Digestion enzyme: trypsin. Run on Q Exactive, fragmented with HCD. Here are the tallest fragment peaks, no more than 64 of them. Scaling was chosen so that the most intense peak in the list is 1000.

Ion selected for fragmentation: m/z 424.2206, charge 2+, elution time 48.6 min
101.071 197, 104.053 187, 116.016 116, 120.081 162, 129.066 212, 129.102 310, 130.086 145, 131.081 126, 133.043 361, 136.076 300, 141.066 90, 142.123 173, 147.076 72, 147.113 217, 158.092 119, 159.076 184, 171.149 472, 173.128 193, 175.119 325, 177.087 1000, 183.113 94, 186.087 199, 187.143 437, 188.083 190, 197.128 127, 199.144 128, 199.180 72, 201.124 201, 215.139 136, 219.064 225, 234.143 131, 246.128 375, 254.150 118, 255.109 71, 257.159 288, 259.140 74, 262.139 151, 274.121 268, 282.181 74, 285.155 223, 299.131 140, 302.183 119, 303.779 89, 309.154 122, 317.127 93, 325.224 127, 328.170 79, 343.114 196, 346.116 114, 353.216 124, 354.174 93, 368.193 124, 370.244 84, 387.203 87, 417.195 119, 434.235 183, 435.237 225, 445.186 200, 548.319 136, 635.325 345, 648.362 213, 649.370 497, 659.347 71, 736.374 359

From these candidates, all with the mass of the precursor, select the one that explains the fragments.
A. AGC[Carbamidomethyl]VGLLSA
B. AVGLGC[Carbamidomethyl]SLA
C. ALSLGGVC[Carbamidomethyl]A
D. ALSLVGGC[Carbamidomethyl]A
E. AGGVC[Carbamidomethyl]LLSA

E
Matched b and y ions per candidate: 3 for A, 0 for B, 0 for C, 0 for D and 5 for E.

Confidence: 95%
Peak identities: 177.087 (y2), 129.066 (b2), 186.087 (b3), 285.155 (b4), 445.186 (b5), 159.076 (y2-H2O), 101.071 (a2), 158.092 (a3), 257.159 (a4), 133.043 (C(cam) immonium)